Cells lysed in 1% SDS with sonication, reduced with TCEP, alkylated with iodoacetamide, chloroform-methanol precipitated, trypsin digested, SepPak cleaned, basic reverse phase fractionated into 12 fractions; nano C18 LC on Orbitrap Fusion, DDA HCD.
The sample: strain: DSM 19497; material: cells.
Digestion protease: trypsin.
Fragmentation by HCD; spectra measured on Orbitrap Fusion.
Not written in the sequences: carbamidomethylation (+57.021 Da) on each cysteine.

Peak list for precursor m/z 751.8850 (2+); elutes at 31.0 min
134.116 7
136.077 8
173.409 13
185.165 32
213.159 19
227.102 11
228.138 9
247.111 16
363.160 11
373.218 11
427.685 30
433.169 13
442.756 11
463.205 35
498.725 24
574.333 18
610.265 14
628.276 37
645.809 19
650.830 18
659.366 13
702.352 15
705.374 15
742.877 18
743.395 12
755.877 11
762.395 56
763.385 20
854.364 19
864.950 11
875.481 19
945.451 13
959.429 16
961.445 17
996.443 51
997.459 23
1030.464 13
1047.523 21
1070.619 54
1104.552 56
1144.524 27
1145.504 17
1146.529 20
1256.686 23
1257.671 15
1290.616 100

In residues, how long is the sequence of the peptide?
15 residues long.

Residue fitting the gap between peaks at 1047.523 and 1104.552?
Between the peaks lies a gap of 57.029, matching glycine (G), for which the residue mass is 57.021.

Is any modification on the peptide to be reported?
Yes, this peptide has deamidation on N7.

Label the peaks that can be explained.
574.333 [y5], 705.374 [y6 +M], 762.395 [y7 +G], 875.481 [y8 +L], 1047.523 [y10 +GN[+0.9840]], 1104.552 [y11 +G], 1290.616 [y13 +GE], 645.809 [y13(2+)], 702.352 [y14(2+) +I], 213.159 [b2 +VI], 185.165 [a2], 742.877 [prec-H2O(2+)]

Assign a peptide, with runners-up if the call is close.
VIGEGGN[+0.9840]LGMTQLGR
Probability correct: 95%

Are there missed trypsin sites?
None present.

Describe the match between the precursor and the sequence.
Against the calculated m/z of 751.8852, the error is -0.3 ppm.